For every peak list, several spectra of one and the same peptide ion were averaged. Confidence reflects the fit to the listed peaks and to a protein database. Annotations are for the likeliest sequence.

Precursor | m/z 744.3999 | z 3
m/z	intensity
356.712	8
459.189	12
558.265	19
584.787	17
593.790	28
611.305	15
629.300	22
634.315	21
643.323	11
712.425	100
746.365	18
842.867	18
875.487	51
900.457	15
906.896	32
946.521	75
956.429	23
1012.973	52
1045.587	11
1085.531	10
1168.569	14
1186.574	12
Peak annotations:
712.425 y6
356.712 y6++
875.487 y7 +Y
946.521 y8 +A
1045.587 y9 +V
459.189 b5
558.265 b6 +V
629.300 b7 +A
900.457 b10 +GTI
1085.531 b12 +GQ
1186.574 b13 +T
1168.569 b13-H2O
Leading candidate: LGC(cam)GAVAGTIGQTVAYPLDVIR, probability 90%
Chemical formula: C98H163N27O30S
Calculated monoisotopic mass: 2230.1780 Da
Share of listed intensity explained: 60%
Stretches of unproven order: L1-A5, G8-I10, G11-Q12, P17-R22

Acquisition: The sample analysed here came from Zea mays. Ions fragmented via CID.